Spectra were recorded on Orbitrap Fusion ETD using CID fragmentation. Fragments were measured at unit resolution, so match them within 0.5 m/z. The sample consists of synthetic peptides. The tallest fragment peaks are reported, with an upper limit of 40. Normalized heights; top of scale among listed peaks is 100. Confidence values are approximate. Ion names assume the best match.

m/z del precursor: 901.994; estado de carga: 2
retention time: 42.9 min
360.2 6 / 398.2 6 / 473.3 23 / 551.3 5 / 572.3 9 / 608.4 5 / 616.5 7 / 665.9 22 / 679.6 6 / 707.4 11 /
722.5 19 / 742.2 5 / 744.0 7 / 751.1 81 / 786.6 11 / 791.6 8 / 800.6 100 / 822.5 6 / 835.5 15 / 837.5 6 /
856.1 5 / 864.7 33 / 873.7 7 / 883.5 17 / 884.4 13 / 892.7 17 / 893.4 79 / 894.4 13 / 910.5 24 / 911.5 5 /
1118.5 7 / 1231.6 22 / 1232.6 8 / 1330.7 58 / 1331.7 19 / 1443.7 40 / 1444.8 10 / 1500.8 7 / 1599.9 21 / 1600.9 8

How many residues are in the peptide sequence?
Peptide length = 18 residues.

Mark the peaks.
| m/z | ion |
|---|---|
| 360.2 | y(4) |
| 473.3 | y(5) +L |
| 572.3 | y(6) +V |
| 910.5 | y(9) +PQL |
| 822.5 | b(8) |
| 1118.5 | b(11) +APQ |
| 1231.6 | b(12) +L |
| 616.5 | b(12)++ |
| 1330.7 | b(13) +V |
| 665.9 | b(13)++ |
| 1443.7 | b(14) +L |
| 722.5 | b(14)++ |
| 1500.8 | b(15) +G |
| 751.1 | b(15)++ |
| 1599.9 | b(16) +V |
| 800.6 | b(16)++ |
| 864.7 | b(17)++ +Q |
| 835.5 | y(17)-H2O++ |
| 911.5 | y(9) isotope |
| 1232.6 | b(12) isotope |
| 1331.7 | b(13) isotope |
| 1444.8 | b(14) isotope |
| 1600.9 | b(16) isotope |

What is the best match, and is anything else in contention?
DGQIISHAAPQLVLGVQG
Reliability: 0.99
Alternatives: none

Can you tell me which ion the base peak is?
m/z 800.6 is due to b(16)++, that is, the first 16 residues (DGQIISHAAPQLVLGV), charge 2+.